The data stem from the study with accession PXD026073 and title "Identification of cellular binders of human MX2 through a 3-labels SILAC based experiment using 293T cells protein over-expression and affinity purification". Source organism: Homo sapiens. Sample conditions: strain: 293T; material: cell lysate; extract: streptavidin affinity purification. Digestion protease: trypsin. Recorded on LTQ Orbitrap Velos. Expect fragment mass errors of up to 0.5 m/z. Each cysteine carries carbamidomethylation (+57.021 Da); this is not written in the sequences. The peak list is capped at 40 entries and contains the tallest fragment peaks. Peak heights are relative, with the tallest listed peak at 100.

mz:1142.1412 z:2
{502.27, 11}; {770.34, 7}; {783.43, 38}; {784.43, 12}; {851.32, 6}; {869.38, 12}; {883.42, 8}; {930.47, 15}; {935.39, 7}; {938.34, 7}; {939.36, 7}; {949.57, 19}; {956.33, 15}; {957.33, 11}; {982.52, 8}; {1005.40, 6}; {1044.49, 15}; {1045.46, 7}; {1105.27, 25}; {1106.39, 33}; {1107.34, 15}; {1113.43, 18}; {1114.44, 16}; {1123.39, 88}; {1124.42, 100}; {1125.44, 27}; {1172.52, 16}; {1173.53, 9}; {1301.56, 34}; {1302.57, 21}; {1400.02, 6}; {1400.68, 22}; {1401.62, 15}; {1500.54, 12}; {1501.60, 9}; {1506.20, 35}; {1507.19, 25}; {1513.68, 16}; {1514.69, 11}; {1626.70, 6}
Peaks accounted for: y4 at 502.27; y7 +PAI at 783.43; y8 +F at 930.47; y9 +N at 1044.49; y10 +Q at 1172.52; y11 +E at 1301.56; y12 +V at 1400.68; y13 +L at 1513.68; y14 +L at 1626.70; y18++ at 1005.40; b7 at 770.34; b8 +L at 883.42; b9 +V at 982.52; b13 at 1500.54; y7 M+1 at 784.43; y9 M+1 at 1045.46; y10 M+1 at 1173.53; y11 M+1 at 1302.57; y12 M+1 at 1401.62; b13 M+1 at 1501.60; y13 M+1 at 1514.69
Top candidate: CIALAQLLVEQNFPAIAIHR(+6) (confident, 99%)
PTMs: a heavy SILAC label on R20
Precursor error: +0.6 ppm
Explained intensity: 39%
Bonds covered: 10 of 19
Protein: Spliceosome RNA helicase DDX39B (DDX39B, Q13838)
Position in protein: 300-319
Protein's organism: Homo sapiens
Precursor neutral mass: 2282.268 Da
Order not shown by the fragments: C1-I2, A3-Q6, P14-I16, A17-R20